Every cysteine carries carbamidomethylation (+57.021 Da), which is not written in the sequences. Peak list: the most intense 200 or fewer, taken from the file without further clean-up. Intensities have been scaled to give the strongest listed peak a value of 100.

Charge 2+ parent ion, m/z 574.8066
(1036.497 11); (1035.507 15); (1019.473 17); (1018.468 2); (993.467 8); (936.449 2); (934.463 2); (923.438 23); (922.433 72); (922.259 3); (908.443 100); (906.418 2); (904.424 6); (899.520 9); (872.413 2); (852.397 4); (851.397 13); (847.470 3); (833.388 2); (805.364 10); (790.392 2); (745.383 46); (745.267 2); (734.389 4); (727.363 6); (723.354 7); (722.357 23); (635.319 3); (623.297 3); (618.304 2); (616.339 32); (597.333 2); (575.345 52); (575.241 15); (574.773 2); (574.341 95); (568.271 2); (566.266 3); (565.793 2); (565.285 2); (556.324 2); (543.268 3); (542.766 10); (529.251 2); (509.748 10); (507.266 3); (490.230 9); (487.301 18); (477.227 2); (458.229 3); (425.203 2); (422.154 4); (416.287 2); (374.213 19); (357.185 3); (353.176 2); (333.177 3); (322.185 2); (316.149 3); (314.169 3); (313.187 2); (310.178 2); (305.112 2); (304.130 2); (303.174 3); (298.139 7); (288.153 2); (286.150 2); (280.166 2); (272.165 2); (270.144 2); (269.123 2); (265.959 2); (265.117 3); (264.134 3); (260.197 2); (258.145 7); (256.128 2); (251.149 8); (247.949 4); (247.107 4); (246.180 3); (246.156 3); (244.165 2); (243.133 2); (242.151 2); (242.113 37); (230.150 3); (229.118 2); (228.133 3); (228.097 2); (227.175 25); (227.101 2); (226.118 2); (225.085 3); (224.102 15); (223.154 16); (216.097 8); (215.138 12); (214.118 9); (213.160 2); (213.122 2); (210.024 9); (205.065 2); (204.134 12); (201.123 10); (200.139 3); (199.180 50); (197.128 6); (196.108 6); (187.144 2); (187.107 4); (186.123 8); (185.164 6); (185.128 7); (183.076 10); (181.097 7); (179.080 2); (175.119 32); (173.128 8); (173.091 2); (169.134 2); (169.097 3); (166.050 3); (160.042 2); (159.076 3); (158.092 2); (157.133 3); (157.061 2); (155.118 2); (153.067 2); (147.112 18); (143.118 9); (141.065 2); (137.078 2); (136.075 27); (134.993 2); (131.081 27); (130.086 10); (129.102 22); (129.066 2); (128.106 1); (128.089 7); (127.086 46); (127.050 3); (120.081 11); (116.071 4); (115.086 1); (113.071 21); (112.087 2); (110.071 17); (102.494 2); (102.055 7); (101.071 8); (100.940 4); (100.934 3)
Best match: ILAESQNFAR 0.99
Formula: C50H81N15O16 | Explained intensity: 23% | Cleavages seen: 8 of 9 | From protein: Cytosol aminopeptidase (lap, Q5V9F0) | Protein positions: 193-202 | Taxon: Dictyostelium discoideum | Observed mass: 1147.599 Da
Peak labels: immonium Q at 101.07; immonium E at 102.06; immonium R-NH3 at 112.09; immonium F at 120.08; y1-NH3 at 158.09; y1 at 175.12; a2 at 199.18; b2 at 227.18; y2 at 246.16; internal-LAE at 314.17; y4 at 507.27; y9-NH3²⁺ at 509.75; precursor-H2O²⁺ at 565.79; y5-NH3 at 618.30; y5 at 635.32; y6 at 722.36; y6 M+1 at 723.35; y7-H2O at 833.39; y7 at 851.40; y7 M+1 at 852.40; y8-H2O at 904.42; y8 at 922.43; y8 M+1 at 923.44; y9 at 1035.51

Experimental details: Organisms in this study: Dictyostelium discoideum and Salmonella enterica subsp. enterica serovar Typhimurium str. 14028S. Experimental condition: fraction: gel slice 5. The peptides come from proteins digested with trypsin. Fragmentation was carried out by HCD, with Q Exactive as the instrument.